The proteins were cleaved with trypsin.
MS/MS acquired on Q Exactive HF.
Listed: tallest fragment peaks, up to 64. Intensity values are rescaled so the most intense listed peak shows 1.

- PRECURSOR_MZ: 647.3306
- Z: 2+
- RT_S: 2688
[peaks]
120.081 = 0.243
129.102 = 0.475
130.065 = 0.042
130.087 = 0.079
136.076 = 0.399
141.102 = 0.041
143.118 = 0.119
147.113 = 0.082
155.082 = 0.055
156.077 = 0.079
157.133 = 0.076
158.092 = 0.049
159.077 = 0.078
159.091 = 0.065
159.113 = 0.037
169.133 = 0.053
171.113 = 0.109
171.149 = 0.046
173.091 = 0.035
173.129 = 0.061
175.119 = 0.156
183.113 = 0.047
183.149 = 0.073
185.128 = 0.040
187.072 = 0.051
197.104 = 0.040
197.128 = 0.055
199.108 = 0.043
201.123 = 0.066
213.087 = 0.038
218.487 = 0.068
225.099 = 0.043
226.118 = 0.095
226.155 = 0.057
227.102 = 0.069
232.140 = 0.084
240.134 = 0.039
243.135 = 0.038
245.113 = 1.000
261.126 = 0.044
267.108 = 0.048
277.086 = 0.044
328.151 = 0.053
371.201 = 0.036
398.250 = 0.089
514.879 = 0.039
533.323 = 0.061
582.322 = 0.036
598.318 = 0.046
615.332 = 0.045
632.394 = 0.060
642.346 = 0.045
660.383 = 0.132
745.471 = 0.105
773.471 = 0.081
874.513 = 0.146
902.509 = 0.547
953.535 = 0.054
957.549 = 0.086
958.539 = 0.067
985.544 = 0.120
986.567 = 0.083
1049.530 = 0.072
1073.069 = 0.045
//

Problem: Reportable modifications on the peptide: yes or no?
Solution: Yes, list oxidation on M9.

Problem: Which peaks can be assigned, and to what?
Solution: 136.076 = imm(Y), 157.133 = a2, 185.128 = b2, 227.102 = y2-H2O, 245.113 = y2, 328.151 = y3-CH4SO, 398.250 = b4, 615.332 = p-CH4SO^2+, 660.383 = b6, 745.471 = a7, 773.471 = b7, 874.513 = a8, 902.509 = b8, 985.544 = b9-CH4SO

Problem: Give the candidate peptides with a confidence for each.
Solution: IAGRYVLEM[Oxidation]PE
Posterior probability: 99%
Other possibilities: none in contention